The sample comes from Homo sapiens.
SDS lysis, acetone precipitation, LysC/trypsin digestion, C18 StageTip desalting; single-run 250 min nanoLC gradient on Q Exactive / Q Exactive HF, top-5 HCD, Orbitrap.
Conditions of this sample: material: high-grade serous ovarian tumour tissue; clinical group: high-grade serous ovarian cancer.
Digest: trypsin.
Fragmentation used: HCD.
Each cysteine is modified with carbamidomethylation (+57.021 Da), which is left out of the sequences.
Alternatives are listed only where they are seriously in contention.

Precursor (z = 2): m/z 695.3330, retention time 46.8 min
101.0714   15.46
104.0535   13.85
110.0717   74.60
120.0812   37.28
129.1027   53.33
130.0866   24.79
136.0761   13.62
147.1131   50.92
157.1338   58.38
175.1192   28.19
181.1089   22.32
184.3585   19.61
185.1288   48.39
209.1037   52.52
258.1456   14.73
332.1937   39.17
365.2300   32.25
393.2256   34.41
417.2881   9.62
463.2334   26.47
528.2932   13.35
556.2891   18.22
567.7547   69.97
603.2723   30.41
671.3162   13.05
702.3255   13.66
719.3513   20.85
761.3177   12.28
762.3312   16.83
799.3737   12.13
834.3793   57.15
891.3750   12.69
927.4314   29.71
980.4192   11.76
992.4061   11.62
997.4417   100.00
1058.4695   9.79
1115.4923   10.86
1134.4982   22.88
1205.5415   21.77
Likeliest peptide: AIAHYDQQMGQK
Assignment confidence: 0.99
Modified residues: none
Molecular formula: C59H92N18O19S
Monoisotopic mass: 1388.6507 Da
Precursor error: +0.5 ppm
Precursor neutral mass: 1388.651 Da
Order taken from the database: A1-I2
Interpreted peaks: 101.07 (Imm-Q); 104.05 (Imm-M); 110.07 (Imm-H); 129.10 (y1-H2O); 130.09 (y1-NH3); 136.08 (Imm-Y); 147.11 (y1); 157.13 (a2); 181.11 (AH-CO internal); 185.13 (b2); 209.10 (AH internal); 258.15 (y2-NH3); 332.19 (y3); 365.23 (a4); 393.23 (b4); 463.23 (y4); 528.29 (a5); 556.29 (b5); 567.75 (y9++); 603.27 (y10++); 671.32 (b6); 702.33 (y6-NH3); 719.35 (y6); 799.37 (b7); 834.38 (y7); 927.43 (b8); 980.42 (y8-NH3); 997.44 (y8); 1058.47 (b9); 1115.49 (b10); 1134.50 (y9); 1205.54 (y10)